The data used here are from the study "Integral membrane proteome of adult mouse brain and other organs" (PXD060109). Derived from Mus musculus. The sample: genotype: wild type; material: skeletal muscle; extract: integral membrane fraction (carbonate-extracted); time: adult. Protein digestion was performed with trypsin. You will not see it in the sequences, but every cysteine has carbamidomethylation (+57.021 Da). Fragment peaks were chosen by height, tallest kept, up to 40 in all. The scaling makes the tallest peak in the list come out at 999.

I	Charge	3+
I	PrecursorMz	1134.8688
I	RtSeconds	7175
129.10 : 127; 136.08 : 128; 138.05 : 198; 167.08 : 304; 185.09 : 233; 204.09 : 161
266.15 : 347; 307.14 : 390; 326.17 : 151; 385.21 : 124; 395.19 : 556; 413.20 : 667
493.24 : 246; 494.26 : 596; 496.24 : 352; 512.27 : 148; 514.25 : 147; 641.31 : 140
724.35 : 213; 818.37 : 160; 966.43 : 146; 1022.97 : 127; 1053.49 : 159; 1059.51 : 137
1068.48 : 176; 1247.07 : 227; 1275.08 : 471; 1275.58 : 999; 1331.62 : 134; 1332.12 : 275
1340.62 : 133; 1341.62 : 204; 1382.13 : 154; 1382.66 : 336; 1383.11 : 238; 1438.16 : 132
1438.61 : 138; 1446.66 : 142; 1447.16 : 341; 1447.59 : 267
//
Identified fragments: 129.10: y1-H2O+, 307.14: y2+, 326.17: b3+, 385.21: a4+, 395.19: b4-H2O+, 413.20: b4+, 493.24: y4+, 494.26: b5-H2O+, 512.27: b5+, 514.25: PSVET internal, 641.31: b6+, 724.35: b7-H2O+, 1068.48: y9+, 1341.62: b13-H2O+, 1446.66: b27-H2O++, 1447.16: b27-NH3++
Rank 1: [+27.9949]-SLPSVETLGCTSVICSDKTGTLTTNQMSVCK [tentative]